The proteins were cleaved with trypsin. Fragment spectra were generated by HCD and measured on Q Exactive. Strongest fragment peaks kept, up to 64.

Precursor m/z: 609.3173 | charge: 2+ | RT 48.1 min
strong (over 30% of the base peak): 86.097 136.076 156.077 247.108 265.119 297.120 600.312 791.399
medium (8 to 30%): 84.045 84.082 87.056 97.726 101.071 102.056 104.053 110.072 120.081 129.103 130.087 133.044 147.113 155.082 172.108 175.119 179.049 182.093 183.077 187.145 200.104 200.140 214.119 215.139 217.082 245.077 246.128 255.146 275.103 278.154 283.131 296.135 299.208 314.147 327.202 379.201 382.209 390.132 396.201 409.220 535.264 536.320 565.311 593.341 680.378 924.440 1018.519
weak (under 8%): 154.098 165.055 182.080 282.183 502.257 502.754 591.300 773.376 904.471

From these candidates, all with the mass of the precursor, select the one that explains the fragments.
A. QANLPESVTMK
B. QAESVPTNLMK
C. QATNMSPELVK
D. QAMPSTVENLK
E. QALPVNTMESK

Answer: A
b and y ions matched to peaks: 8 for A, 4 for B, 3 for C, 3 for D and 3 for E.

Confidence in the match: 0.99
Fragment assignments: 147.113 (y1 +K); 278.154 (y2 +M); 379.201 (y3 +T); 791.399 (y7); 396.201 (y7++); 1018.519 (y9 +NL); 200.104 (b2 +QA); 314.147 (b3 +N); 129.103 (y1-H2O); 130.087 (y1-NH3); 182.093 (b2-H2O); 183.077 (b2-NH3); 296.135 (b3-H2O); 297.120 (b3-NH3); 409.220 (b4-H2O); 101.071 (a1); 172.108 (a2); 600.312 (prec-H2O++); 217.082 (internal ES); 84.045 (imm. E-H2O); 84.082 (imm. K-NH3); 86.097 (imm. L/I); 87.056 (imm. N); 102.056 (imm. E); 104.053 (imm. M)